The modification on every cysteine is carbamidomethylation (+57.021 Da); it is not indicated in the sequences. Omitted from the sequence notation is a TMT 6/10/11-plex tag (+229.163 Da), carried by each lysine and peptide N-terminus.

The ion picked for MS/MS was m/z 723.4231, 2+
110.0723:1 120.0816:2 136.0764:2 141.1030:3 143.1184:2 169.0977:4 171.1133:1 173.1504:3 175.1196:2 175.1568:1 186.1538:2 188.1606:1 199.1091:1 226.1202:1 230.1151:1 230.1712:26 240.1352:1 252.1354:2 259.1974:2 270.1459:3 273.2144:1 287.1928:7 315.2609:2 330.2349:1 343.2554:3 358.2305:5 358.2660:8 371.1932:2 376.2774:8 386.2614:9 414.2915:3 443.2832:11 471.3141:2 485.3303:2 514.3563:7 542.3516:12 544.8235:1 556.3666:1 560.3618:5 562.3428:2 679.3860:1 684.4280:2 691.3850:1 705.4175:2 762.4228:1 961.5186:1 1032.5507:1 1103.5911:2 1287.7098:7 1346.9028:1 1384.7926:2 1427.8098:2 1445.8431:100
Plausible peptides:
1. LAAAQAEGEK (fairly high, 90%)
Modified residues: only the fixed ones; Molecular formula: C57[13C]8H110N14[15N]2O20; Matched intensity: 59%; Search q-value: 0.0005; From protein: Large ribosomal subunit protein bL9 (rplI, Q0K9E8); Taxon: Cupriavidus necator; Neutral mass: 1444.832 Da
Annotation: 230.17: cleaved tag, 315.26: a1+, 343.26: b1+, 358.27: y1-H2O+, 376.28: y1+, 414.29: b2+, 485.33: b3+, 556.37: b4+, 562.34: y3+, 684.43: b5+, 691.39: y4+, 762.42: y5+, 961.52: y7+, 1032.55: y8+, 1103.59: y9+, 1445.84: parent+

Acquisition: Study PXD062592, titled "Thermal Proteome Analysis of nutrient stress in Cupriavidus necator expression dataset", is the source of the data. The sample originates from Cupriavidus necator H16. Protease used: trypsin. MS used: Q Exactive. Fragment m/z values are singly charged equivalents where a charge could be assigned, and as recorded otherwise.